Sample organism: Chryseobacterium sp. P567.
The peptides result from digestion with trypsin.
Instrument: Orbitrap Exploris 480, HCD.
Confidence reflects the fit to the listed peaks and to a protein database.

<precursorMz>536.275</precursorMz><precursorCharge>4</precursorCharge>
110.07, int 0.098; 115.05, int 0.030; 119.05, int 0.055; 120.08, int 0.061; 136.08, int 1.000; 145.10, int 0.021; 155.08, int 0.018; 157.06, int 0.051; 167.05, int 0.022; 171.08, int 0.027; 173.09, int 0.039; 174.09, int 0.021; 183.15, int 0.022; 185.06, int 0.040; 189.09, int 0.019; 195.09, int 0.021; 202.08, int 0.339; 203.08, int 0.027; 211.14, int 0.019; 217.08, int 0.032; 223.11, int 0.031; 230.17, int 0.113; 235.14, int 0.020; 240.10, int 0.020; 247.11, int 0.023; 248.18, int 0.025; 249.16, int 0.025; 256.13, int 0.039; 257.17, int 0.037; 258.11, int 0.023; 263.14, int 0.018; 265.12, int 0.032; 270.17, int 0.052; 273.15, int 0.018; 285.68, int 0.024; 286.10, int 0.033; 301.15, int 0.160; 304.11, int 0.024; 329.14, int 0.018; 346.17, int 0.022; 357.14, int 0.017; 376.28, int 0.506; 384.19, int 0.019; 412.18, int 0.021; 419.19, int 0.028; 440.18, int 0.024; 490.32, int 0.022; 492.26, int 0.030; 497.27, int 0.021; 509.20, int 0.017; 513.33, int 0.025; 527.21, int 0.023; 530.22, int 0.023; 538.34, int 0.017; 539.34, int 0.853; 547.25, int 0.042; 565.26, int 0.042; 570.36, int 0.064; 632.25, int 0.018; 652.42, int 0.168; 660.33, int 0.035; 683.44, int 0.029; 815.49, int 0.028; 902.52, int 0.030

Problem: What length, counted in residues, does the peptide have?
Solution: It has 17 residues.

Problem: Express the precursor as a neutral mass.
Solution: The neutral mass is 2141.071 Da, from (m/z − 1.00728) × 4.

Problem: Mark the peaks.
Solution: {"376.28": "y1 +K[TMT6plex]", "539.34": "y2 +Y", "270.17": "y2++", "652.42": "y3 +I", "815.49": "y4 +Y", "902.52": "y5 +S", "202.08": "b2 +SN", "301.15": "b3 +V", "565.26": "b5 +YT", "185.06": "b2-NH3", "547.25": "b5-H2O", "660.33": "b6-H2O", "174.09": "a2", "273.15": "a3", "145.10": "internal TA-CO", "155.08": "internal TA-H2O", "171.08": "internal ST-H2O", "173.09": "internal TA", "189.09": "internal ST", "217.08": "internal TD", "235.14": "internal VY-CO", "247.11": "internal YT-H2O", "263.14": "internal VY", "265.12": "internal YT", "286.10": "internal TDS-H2O", "304.11": "internal TDS", "136.08": "immonium Y", "230.17": "intact tag"}

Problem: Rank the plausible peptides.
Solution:
#1 SNVYTISSTATDSYIYK[TMT6plex]	99%

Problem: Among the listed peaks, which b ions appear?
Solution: b2, b3 and b5.

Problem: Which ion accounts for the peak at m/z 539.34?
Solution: The ion y2 accounts for m/z 539.34: the last 2 residues (YK), charge 1+.